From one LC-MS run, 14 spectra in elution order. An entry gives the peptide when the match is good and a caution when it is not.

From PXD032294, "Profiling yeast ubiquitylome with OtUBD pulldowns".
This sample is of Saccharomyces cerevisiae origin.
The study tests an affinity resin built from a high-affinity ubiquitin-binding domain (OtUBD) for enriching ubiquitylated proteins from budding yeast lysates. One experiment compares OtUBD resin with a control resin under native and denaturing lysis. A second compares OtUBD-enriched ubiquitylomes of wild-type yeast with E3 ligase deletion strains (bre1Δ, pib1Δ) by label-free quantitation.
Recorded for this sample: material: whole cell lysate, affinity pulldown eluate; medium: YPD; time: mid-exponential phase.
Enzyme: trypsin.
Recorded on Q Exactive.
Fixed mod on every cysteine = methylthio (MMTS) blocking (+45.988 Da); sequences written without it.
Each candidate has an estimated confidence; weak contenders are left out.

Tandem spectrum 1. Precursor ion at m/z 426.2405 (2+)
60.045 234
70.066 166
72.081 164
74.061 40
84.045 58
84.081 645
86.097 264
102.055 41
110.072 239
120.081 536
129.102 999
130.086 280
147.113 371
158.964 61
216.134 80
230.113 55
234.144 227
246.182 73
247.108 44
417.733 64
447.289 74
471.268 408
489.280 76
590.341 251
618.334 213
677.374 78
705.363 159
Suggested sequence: RVTNFSK, probability 0.60
Peak identities:
60.045,immonium S
72.081,immonium V
74.061,immonium T
84.081,immonium K-NH3
120.081,immonium F
129.102,y1-H2O
130.086,y1-NH3
147.113,y1
216.134,y2-H2O
234.144,y2
417.733,precursor-NH3^2
471.268,b4
590.341,a5
618.334,b5
677.374,a6
705.363,b6

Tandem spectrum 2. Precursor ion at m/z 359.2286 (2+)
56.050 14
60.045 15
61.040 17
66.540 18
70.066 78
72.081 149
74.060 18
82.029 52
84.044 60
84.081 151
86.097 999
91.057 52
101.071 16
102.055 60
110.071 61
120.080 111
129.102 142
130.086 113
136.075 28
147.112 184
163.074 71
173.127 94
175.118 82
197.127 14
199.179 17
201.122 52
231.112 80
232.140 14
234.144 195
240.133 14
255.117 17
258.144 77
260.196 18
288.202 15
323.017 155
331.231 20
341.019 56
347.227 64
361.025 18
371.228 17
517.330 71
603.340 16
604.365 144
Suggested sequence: ISGLISK, probability 0.45; alternatively LSGIISK, probability 0.45
Peak identities (top candidate):
60.045,immonium S
84.081,immonium K-NH3
86.097,immonium L/I
129.102,y1-H2O
130.086,y1-NH3
147.112,y1
173.127,a2
201.122,b2
234.144,y2
240.133,b3-H2O
258.144,b3
347.227,y3
371.228,b4
517.330,y5
604.365,y6

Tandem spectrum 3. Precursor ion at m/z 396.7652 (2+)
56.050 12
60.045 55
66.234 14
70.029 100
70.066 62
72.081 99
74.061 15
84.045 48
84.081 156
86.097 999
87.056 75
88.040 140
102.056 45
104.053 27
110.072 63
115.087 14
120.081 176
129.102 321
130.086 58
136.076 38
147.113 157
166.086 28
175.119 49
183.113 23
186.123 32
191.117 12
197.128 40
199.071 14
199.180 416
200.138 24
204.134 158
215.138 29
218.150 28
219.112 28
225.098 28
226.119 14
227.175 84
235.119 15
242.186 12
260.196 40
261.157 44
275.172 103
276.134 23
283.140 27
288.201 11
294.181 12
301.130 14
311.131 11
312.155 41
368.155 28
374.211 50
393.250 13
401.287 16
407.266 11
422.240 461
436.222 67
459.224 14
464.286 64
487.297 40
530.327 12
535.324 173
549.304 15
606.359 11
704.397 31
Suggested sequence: no peptide assigned

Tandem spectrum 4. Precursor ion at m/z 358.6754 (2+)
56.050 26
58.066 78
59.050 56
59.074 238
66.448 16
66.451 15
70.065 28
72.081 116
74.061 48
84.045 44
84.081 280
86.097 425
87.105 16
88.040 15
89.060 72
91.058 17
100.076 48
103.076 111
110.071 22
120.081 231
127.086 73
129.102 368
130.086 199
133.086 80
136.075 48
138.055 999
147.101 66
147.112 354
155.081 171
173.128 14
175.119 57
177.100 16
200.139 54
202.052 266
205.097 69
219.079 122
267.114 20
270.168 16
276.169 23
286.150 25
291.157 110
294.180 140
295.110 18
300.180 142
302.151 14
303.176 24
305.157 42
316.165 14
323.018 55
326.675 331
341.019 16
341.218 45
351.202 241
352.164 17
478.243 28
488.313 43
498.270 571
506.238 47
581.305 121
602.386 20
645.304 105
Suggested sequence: none found

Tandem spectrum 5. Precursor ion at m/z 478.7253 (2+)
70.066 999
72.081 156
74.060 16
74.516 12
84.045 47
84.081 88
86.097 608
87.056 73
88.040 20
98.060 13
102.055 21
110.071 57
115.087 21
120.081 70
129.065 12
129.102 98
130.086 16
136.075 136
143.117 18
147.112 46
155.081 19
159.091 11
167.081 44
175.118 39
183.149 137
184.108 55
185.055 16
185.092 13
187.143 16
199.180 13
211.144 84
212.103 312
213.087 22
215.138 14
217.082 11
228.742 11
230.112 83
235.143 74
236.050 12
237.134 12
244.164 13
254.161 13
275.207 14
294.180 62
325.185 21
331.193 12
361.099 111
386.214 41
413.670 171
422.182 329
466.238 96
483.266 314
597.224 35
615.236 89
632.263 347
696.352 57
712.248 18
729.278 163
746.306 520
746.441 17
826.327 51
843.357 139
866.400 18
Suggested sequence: unassigned

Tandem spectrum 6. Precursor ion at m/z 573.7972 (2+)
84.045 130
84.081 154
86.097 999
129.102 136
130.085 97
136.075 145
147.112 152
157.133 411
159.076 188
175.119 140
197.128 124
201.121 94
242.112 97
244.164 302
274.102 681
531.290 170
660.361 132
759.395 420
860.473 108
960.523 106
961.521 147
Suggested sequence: no reliable match

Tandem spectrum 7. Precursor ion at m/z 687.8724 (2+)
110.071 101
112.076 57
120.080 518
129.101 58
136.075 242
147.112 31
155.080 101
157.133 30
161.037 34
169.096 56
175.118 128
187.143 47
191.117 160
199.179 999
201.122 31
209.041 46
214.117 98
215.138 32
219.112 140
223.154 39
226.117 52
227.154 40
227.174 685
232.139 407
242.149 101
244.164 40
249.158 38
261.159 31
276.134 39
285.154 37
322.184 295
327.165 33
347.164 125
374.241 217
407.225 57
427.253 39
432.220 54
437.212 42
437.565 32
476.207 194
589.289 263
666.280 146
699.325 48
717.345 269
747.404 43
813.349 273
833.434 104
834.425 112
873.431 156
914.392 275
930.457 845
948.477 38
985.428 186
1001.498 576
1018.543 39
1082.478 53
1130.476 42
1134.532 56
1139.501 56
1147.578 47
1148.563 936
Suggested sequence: no reliable match

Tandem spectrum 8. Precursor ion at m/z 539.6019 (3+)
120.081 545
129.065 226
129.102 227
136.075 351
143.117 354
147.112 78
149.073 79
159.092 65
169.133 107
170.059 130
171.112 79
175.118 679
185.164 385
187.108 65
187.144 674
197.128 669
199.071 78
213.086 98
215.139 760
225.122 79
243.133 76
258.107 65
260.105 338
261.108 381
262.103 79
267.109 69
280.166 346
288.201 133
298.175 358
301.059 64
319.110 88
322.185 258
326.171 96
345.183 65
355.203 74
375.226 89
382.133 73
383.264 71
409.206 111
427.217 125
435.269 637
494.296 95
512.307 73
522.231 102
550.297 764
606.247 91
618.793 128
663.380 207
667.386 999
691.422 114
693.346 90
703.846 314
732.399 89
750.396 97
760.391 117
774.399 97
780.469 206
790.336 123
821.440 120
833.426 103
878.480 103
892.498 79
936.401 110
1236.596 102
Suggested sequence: ELDEHTTQIDLFR, probability 0.99
Order not shown by the fragments: E1-L2, D3-Q8
Peak identities:
120.081,immonium F
175.118,y1
215.139,a2
225.122,b2-H2O
243.133,b2
322.185,y2
382.133,DEH internal
435.269,y3
550.297,y4
606.247,b5-H2O
663.380,y5
936.401,b8-H2O

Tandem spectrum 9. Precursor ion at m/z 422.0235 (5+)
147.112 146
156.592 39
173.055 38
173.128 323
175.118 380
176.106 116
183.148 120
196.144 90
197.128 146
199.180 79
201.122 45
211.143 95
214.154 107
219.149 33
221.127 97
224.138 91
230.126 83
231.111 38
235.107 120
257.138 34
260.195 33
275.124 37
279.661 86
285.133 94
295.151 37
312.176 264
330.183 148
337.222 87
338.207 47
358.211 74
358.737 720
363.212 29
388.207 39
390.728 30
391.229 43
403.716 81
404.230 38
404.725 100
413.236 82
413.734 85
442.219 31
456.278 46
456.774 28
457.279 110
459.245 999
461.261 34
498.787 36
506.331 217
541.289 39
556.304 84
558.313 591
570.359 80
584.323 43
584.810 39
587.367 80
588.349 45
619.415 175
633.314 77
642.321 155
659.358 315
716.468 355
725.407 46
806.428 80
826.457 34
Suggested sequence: no peptide assigned

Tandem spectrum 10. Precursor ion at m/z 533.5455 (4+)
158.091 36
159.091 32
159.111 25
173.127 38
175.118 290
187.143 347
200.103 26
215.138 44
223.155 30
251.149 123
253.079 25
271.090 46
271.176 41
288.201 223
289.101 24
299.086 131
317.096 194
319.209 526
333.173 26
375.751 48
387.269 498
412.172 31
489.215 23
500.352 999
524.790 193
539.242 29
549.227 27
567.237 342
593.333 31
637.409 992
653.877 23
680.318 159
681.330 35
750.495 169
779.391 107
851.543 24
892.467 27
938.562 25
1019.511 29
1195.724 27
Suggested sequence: no confident match

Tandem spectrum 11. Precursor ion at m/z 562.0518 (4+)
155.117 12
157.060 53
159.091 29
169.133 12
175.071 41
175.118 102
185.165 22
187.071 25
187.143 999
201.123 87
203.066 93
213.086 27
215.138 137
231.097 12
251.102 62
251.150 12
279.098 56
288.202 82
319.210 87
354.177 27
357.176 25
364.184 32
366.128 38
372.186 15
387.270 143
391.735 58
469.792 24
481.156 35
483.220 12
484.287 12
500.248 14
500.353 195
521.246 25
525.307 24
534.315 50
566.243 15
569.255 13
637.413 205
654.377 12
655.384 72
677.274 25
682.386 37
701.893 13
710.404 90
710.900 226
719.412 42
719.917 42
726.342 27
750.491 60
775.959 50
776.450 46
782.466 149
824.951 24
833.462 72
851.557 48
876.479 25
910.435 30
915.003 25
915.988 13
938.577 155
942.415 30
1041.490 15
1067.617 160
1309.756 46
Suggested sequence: unassigned

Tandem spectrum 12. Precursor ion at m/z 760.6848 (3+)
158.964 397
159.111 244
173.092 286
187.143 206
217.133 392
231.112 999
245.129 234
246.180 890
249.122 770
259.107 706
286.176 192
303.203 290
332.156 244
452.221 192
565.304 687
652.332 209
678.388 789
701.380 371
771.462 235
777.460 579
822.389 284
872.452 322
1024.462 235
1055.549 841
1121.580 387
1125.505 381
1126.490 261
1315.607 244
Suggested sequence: unknown

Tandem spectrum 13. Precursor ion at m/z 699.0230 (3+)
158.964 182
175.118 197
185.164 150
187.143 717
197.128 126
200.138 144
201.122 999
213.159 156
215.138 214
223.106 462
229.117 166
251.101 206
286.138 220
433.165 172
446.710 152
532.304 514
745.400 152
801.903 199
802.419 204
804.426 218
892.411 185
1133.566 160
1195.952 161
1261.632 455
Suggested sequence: no peptide assigned

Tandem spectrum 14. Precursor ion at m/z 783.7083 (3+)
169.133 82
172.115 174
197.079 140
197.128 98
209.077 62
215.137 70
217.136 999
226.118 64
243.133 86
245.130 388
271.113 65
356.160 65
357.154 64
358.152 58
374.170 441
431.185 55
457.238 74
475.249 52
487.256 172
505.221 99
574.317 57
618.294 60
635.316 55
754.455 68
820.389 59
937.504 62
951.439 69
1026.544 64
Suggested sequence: no peptide assigned